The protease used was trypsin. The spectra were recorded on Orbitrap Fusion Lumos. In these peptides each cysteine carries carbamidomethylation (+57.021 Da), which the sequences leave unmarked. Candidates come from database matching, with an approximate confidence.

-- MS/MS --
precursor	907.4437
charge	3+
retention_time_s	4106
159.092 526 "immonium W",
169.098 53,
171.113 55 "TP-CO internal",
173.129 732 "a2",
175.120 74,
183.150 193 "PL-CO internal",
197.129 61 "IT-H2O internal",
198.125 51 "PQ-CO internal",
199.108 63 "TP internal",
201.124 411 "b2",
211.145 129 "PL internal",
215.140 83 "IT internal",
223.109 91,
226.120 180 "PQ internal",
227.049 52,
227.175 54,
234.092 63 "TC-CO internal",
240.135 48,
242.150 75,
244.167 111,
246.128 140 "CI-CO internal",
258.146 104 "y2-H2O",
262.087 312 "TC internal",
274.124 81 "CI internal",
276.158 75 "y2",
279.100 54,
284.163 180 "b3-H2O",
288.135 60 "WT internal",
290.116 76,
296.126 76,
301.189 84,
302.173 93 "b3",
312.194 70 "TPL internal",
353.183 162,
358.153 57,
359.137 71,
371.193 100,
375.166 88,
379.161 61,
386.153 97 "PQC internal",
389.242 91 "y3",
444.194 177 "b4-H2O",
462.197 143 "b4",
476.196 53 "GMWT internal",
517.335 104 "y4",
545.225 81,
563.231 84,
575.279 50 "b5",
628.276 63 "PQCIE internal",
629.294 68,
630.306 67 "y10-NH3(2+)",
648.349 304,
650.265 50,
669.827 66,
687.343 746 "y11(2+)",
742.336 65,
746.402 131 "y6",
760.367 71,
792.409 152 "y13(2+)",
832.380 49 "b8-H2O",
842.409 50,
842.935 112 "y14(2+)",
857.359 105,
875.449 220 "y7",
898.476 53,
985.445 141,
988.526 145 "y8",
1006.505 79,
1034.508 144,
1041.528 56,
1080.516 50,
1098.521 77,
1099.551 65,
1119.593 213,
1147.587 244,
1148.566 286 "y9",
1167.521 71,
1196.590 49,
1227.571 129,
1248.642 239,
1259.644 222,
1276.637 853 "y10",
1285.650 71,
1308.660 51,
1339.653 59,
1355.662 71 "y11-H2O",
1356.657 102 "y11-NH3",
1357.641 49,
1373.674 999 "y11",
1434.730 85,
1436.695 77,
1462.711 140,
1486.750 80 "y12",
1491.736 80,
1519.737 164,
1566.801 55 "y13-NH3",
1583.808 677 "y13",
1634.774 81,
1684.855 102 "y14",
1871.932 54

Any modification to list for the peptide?
No modification to report.

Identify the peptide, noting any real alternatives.
  SITCISGMWTPLPQCIENDKLEK (0.99)

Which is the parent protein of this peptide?
Complement factor H isoform X2 (CFH, A0A6P9EY91), residues 428 to 450.